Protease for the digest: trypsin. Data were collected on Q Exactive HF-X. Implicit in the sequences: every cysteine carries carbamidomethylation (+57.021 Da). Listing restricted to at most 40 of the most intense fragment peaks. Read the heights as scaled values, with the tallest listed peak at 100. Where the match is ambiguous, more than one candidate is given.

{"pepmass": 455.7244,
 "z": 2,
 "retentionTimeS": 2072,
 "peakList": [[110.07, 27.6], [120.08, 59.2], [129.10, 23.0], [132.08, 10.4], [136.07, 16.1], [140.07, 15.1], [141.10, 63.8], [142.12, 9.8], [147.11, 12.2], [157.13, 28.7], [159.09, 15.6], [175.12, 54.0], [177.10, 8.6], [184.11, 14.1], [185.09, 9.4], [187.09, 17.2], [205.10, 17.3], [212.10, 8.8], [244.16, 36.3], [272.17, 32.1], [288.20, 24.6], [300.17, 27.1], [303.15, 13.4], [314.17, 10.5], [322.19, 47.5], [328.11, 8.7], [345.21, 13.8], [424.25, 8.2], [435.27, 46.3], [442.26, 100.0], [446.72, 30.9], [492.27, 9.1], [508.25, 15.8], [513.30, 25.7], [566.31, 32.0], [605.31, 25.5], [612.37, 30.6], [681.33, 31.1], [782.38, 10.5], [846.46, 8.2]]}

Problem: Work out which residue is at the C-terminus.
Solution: Arginine (R).

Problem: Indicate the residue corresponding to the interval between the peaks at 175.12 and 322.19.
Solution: They sit 147.07 apart, and that matches phenylalanine (F) (residue mass 147.07).

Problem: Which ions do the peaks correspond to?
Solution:
y_1+: 175.12
y_2+: 322.19
y_4+: 508.25
y_5++: 303.15
b_2+: 205.10
b_2-H2O+: 187.09
a_2+: 177.10
precursor-H2O++: 446.72
F immonium: 120.08

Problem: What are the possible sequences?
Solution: FGTPADFR
Conf.: 0.90
Further peaks fit a co-eluting peptide: QTDMFIR/2 at m/z 455.73, with y_2+ 288.20, y_3+ 435.27, y_4+ 566.31, y_5+ 681.33, y_6+ 782.38